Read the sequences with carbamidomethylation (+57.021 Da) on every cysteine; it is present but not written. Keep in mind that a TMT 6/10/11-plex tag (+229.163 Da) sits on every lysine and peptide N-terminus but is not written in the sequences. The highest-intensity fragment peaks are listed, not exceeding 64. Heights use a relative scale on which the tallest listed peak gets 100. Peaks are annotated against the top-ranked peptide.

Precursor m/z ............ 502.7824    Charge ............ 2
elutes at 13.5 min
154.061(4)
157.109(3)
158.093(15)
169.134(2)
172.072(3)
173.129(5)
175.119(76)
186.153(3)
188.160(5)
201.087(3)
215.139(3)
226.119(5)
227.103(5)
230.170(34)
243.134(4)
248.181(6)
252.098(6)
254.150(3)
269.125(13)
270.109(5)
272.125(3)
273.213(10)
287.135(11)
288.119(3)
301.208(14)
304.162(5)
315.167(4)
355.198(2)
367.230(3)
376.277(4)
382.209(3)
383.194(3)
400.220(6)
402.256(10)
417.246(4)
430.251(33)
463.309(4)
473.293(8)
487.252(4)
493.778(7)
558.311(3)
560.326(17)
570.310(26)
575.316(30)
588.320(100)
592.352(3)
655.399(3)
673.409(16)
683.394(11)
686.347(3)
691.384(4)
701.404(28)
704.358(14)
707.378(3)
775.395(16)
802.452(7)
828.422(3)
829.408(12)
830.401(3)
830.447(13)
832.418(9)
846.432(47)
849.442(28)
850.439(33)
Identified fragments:
175.119  y1
304.162  y2
417.246  y3
575.316  y5
704.358  y6
301.208  b1
430.251  b2
588.320  b4
701.404  b5
830.447  b6
157.109  y1-H2O
158.093  y1-NH3
287.135  y2-NH3
400.220  y3-NH3
487.252  y4-NH3
686.347  y6-H2O
570.310  b4-H2O
683.394  b5-H2O
273.213  a1
402.256  a2
473.293  a3
560.326  a4
673.409  a5
802.452  a6
493.778  precursor-H2O²⁺
201.087  int EA
215.139  int LE-CO
243.134  int LE
270.109  int EAS-H2O
288.119  int EAS
230.170  cleaved tag
Proposed peptide: AEASLER - 85%
Mass error: +0.1 ppm | Bonds covered: 5 of 6 | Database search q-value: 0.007 | Measured neutral mass: 1003.550 Da | Order taken from the database: A3-S4

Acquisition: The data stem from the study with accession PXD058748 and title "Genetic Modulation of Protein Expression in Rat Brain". The sample material stems from Rattus norvegicus. Experimental condition: material: whole brain. The proteins were cleaved with trypsin. Instrument: Orbitrap Fusion (fragmentation by HCD).